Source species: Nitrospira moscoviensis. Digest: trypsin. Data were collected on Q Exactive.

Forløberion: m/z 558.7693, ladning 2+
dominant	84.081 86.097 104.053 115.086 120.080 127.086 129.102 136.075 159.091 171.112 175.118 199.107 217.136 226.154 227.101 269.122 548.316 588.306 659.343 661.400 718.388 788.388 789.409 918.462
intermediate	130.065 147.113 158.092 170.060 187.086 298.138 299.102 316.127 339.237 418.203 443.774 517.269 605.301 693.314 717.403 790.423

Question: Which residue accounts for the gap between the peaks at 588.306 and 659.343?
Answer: The residue matching the gap of 71.037 is alanine (A), residue mass 71.037.

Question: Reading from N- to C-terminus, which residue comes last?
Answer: R (arginine).

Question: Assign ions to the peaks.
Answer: y1 +R 175.118, y4 +AGD 418.203, y5 +V 517.269, y6 +A 588.306, y7 +A 659.343, y8 +E 788.388, y1-NH3 158.092, a2 115.086, immonium W 159.091

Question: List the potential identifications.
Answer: AAWEAAVAGDR
Match confidence: 90%
Close rivals: none close

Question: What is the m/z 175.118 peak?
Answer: m/z 175.118 is y1: the last residue (R), charge 1+.

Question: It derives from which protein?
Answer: Uncharacterized protein (NITMOv2_2444, A0A0K2GE28), residues 23 to 33.